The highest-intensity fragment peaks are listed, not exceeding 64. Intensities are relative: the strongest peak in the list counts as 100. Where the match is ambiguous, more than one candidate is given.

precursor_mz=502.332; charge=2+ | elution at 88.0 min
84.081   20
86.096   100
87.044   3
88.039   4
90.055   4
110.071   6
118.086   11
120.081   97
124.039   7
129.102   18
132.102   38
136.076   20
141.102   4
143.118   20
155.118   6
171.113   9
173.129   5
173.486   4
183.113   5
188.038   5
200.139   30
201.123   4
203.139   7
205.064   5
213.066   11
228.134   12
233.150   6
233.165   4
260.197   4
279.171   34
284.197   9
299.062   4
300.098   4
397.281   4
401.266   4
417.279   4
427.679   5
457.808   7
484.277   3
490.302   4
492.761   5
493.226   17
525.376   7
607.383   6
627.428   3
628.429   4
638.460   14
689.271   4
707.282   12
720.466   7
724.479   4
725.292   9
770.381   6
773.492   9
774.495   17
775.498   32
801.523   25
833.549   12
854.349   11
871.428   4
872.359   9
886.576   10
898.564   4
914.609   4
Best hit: GILIKTFIV, probability 0.95
PTMs: none; Monoisotopic mass: 1002.6478 Da; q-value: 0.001; From protein: WD repeat-containing protein 75 (WDR75, Q8IWA0); Residues: 90-98; Organism: Homo sapiens; Measured neutral mass: 1002.649 Da
Identified fragments:
84.081   20 "imm. K-NH3"
86.096   100 "imm. L/I"
87.044   3 "unknown"
88.039   4 "unknown"
90.055   4 "unknown"
110.071   6 "unknown"
118.086   11 "y1"
120.081   97 "imm. F"
124.039   7 "unknown"
129.102   18 "unknown"
132.102   38 "unknown"
136.076   20 "unknown"
141.102   4 "unknown"
143.118   20 "a2"
155.118   6 "unknown"
171.113   9 "b2"
173.129   5 "unknown"
173.486   4 "unknown"
183.113   5 "unknown"
188.038   5 "unknown"
200.139   30 "unknown"
201.123   4 "unknown"
203.139   7 "unknown"
205.064   5 "unknown"
213.066   11 "unknown"
228.134   12 "unknown"
233.150   6 "unknown"
233.165   4 "unknown"
260.197   4 "unknown"
279.171   34 "unknown"
284.197   9 "b3"
299.062   4 "unknown"
300.098   4 "unknown"
397.281   4 "b4"
401.266   4 "unknown"
417.279   4 "y7²⁺"
427.679   5 "unknown"
457.808   7 "unknown"
484.277   3 "unknown"
490.302   4 "int IKTF"
492.761   5 "unknown"
493.226   17 "unknown"
525.376   7 "b5"
607.383   6 "y5"
627.428   3 "unknown"
628.429   4 "unknown"
638.460   14 "unknown"
689.271   4 "unknown"
707.282   12 "unknown"
720.466   7 "y6"
724.479   4 "unknown"
725.292   9 "unknown"
770.381   6 "unknown"
773.492   9 "b7"
774.495   17 "unknown"
775.498   32 "unknown"
801.523   25 "unknown"
833.549   12 "y7"
854.349   11 "unknown"
871.428   4 "unknown"
872.359   9 "unknown"
886.576   10 "b8"
898.564   4 "unknown"
914.609   4 "unknown"

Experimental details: The sample is from Homo sapiens. The sample: run type: fraction series; strain: SK-N-MC expressing HLA-A*02:01; material: cells; health: Ewing sarcoma; treatment: interferon gamma; dose: 100 IU/mL; time: 24 h; extract: HLA class I peptides (bb7.2 immunoprecipitation); fraction: 7. Note that the peptides were measured with no protease digestion. The spectra come from Orbitrap Fusion, and fragmentation was by HCD.